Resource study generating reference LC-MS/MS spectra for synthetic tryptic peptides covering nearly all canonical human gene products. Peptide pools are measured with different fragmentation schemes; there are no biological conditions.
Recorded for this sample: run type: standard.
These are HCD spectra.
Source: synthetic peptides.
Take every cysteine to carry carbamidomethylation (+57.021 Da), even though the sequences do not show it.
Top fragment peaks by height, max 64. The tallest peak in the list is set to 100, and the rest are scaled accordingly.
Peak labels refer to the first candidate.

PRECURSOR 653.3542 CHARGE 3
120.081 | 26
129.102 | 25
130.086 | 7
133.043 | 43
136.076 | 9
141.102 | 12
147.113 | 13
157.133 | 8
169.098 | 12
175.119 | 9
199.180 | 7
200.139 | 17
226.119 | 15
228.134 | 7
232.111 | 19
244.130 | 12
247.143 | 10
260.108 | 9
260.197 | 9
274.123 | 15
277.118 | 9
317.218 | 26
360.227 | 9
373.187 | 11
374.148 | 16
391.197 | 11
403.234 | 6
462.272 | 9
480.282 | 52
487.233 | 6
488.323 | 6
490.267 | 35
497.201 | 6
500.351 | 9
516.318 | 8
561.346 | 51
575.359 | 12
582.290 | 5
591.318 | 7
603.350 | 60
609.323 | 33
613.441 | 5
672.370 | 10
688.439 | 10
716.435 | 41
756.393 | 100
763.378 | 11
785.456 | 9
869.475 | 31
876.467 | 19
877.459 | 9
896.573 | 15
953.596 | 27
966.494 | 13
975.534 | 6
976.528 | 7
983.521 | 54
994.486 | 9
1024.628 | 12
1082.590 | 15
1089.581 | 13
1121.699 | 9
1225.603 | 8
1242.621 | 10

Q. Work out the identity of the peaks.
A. {"imm. F": 120.081, "y1-H2O": 129.102, "y1-NH3": 130.086, "imm. C(cam)": 133.043, "imm. Y": 136.076, "y1": 147.113, "int. NI-CO": 200.139, "b2-H2O": 226.119, "int. NI": 228.134, "int. CV-CO": 232.111, "b2": 244.130, "int. FV": 247.143, "int. CV": 260.108, "y2": 260.197, "int. IC": 274.123, "int. FE": 277.118, "y3": 317.218, "int. FVI": 360.227, "b3-H2O": 373.187, "int. CVN": 374.148, "b3": 391.197, "y4-H2O": 462.272, "y4": 480.282, "int. ICVN": 487.233, "int. KFVI": 488.323, "b4": 490.267, "int. FEYG": 497.201, "a5": 575.359, "y5-H2O": 591.318, "b5": 603.350, "y5": 609.323, "a6": 688.439, "b6": 716.435, "y6": 756.393, "y7": 869.475, "b7": 876.467, "y8-NH3": 966.494, "b8": 975.534, "y8": 983.521, "y9": 1082.590, "b9": 1089.581, "y10-NH3": 1225.603, "y10": 1242.621}

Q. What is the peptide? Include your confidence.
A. DKFVIICVNIFEYGLK - firm

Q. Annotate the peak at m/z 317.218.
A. m/z 317.218 is labelled y3, which refers to the last 3 residues (GLK), charge 1+.

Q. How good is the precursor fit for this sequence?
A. The m/z calculates to 653.3534, so the error is +1.3 ppm.

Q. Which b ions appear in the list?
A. b2, b3, b4, b5, b6, b7, b8 and b9.